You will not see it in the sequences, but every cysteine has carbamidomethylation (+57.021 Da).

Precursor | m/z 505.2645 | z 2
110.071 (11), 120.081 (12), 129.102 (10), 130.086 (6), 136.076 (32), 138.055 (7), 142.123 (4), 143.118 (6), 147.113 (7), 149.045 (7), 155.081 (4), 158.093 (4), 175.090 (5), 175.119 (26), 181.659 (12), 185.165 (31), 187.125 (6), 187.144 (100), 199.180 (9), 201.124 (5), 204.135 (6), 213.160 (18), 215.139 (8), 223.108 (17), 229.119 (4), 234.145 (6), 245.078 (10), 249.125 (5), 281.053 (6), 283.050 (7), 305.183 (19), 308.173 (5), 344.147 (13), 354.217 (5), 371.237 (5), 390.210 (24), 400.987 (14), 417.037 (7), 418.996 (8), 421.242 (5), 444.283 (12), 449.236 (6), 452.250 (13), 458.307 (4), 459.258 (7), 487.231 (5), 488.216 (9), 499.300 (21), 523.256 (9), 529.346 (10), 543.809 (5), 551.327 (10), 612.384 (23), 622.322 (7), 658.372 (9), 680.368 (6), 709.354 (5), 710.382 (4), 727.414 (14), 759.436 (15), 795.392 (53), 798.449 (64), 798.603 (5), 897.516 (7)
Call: TIDEVFTGK
Certainty: secure
Chemical formula: C45H72N10O16
Calculated monoisotopic mass: 1008.5128 Da
Precursor mass error: +1.7 ppm
Share of listed intensity explained: 32%
Backbone bonds with an ion: 7 of 8
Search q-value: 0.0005
From protein: Putative succinate-semialdehyde dehydrogenase [NADP(+)] 2 (gabD2, P9WNX7)
Position in protein: 28-36
Taxon: Mycobacterium tuberculosis
Neutral mass: 1008.514 Da
Assignments:
110.071 11 unassigned
120.081 12 F immonium
129.102 10 y1-H2O+
130.086 6 y1-NH3+
136.076 32 unassigned
138.055 7 unassigned
142.123 4 unassigned
143.118 6 unassigned
147.113 7 y1+
149.045 7 unassigned
155.081 4 unassigned
158.093 4 unassigned
175.090 5 unassigned
175.119 26 unassigned
181.659 12 unassigned
185.165 31 unassigned
187.125 6 unassigned
187.144 100 a2+
199.180 9 unassigned
201.124 5 unassigned
204.135 6 y2+
213.160 18 unassigned
215.139 8 b2+
223.108 17 unassigned
229.119 4 unassigned
234.145 6 unassigned
245.078 10 unassigned
249.125 5 unassigned
281.053 6 unassigned
283.050 7 unassigned
305.183 19 y3+
308.173 5 unassigned
344.147 13 internal-DEV
354.217 5 unassigned
371.237 5 unassigned
390.210 24 unassigned
400.987 14 unassigned
417.037 7 unassigned
418.996 8 unassigned
421.242 5 unassigned
444.283 12 unassigned
449.236 6 unassigned
452.250 13 y4+
458.307 4 unassigned
459.258 7 unassigned
487.231 5 unassigned
488.216 9 unassigned
499.300 21 unassigned
523.256 9 unassigned
529.346 10 unassigned
543.809 5 unassigned
551.327 10 y5+
612.384 23 unassigned
622.322 7 unassigned
658.372 9 unassigned
680.368 6 y6+
709.354 5 unassigned
710.382 4 unassigned
727.414 14 unassigned
759.436 15 unassigned
795.392 53 y7+
798.449 64 unassigned
798.603 5 unassigned
897.516 7 unassigned

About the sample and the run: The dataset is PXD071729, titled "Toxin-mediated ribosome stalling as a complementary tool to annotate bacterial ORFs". In terms of species, the sample is from Mycobacterium tuberculosis H37Rv. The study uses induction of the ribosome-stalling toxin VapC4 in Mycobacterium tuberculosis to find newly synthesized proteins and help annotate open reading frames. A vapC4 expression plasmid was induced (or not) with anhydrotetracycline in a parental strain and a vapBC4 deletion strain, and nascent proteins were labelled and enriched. The protease here was trypsin. Spectrometer: Orbitrap Eclipse.